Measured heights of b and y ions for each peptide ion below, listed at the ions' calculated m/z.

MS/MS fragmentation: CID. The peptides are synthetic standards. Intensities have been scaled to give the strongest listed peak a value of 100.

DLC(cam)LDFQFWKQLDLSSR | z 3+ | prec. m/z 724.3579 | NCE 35
229.12	6	b2
262.15	3	y2
349.18	6	y3
389.15	17	b3
462.27	16	y4
473.77	13	y8(2+)
502.23	5	b4
566.81	8	y9(2+)
577.29	43	y5
617.26	4	b5
640.34	9	y10(2+)
677.32	4	b10(2+)
690.38	11	y6
704.37	8	y11(2+)
741.35	23	b11(2+)
764.33	3	b6
777.91	17	y12(2+)
797.89	21	b12(2+)
818.44	19	y7
835.42	49	y13(2+)
855.40	16	b13(2+)
892.39	81	b7
911.95	4	b14(2+)
946.53	2	y8
955.46	9	b15(2+)
971.98	100	y15(2+)
1039.46	4	b8
1132.61	1	y9
1225.53	8	b9
1353.63	2	b10

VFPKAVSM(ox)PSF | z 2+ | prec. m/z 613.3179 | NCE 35
247.14	8	b2
253.12	3	y2
350.17	45	y3
472.29	5	b4
487.26	2	b9(2+)
490.25	100	y9(2+)
497.21	6	y4
530.78	18	b10(2+)
543.33	5	b5
563.78	4	y10(2+)
584.24	40	y5
642.40	17	b6
683.31	2	y6
729.43	5	b7
754.34	5	y7
876.46	59	b8
973.52	1	b9
979.49	38	y9
1060.55	2	b10

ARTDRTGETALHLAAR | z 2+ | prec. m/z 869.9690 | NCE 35
444.22	22	b4
567.34	3	y5
600.32	5	b5
648.36	4	y12(2+)
655.33	1	b12(2+)
680.42	4	y6
705.88	1	y13(2+)
711.88	3	b13(2+)
747.39	8	b14(2+)
751.46	4	y7
756.40	4	y14(2+)
758.39	3	b7
782.91	44	b15(2+)
834.45	11	y15(2+)
852.51	100	y8
887.43	3	b8
981.55	1	y9
1038.57	3	y10
1139.62	7	y11
1172.60	6	b11
1295.72	22	y12
1493.78	2	b14
1564.82	4	b15